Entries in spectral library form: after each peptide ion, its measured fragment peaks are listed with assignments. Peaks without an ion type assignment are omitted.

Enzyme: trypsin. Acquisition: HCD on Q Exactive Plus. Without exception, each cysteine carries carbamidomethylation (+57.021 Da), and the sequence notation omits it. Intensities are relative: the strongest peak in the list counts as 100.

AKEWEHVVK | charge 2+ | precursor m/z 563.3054
84.081: 21 = immonium K-NH3 | 110.071: 7 = immonium H | 129.102: 100 = y(1)-H2O | 130.086: 11 = y(1)-NH3 | 147.112: 21 = y(1) | 183.112: 5 = b(2)-NH3 | 200.139: 17 = b(2) | 237.134: 3 = internal HV
246.180: 11 = y(2) | 267.108: 3 = internal EH | 311.172: 4 = b(3)-H2O | 329.180: 7 = b(3) | 345.248: 3 = y(3) | 366.176: 3 = internal EHV | 391.183: 5 = b(6)++ | 440.719: 2 = b(7)++
453.187: 4 = internal WEH | 482.307: 8 = y(4) | 527.787: 5 = y(8)++ | 552.256: 3 = internal WEHV | 582.229: 6 = internal EWEH | 611.349: 5 = y(5) | 781.363: 7 = b(6) | 797.428: 13 = y(6)
880.427: 5 = b(7) | 908.459: 5 = y(7)-H2O | 926.470: 21 = y(7) | 979.495: 3 = b(8)
Match confidence: secure

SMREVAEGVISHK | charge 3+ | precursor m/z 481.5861
102.055: 28 = immonium E | 110.071: 29 = immonium H | 129.102: 100 = y(1)-H2O | 130.086: 25 = y(1)-NH3 | 147.112: 40 = y(1) | 284.170: 16 = y(2) | 371.201: 28 = y(3) | 484.286: 32 = y(4)
504.217: 12 = b(4) | 575.297: 12 = a(5) | 603.289: 23 = b(5) | 640.375: 24 = y(6) | 646.329: 12 = a(6) | 674.325: 30 = b(6) | 803.364: 11 = b(7) | 860.387: 28 = b(8)
Match confidence: secure